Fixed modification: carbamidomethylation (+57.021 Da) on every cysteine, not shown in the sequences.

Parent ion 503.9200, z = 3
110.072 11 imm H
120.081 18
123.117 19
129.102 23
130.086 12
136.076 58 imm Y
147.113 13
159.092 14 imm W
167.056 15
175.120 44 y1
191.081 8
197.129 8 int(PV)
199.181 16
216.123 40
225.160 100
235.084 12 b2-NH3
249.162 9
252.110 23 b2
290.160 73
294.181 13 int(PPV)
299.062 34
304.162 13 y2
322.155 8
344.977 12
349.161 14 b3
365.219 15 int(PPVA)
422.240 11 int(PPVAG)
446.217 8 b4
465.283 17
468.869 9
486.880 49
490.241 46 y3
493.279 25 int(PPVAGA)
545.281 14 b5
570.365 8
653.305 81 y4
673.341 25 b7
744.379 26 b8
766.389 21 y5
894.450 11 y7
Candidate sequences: {"NHPPVAGAIYWER": "90%"}
Mods: none
Calculated mass: 1508.7524 Da
Mass error: -9.4 ppm
Cleavages seen: 11 of 12
Protein match: Dynein axonemal heavy chain 10 (DNAH10, Q8IVF4)
Organism: Homo sapiens
Measured neutral mass: 1508.738 Da
Order not fixed by the main ion series: N1-H2

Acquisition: Origin (species): Homo sapiens. Sample details: material: ejaculated spermatozoa. For digestion, trypsin was used. MS2 fragmentation method: HCD.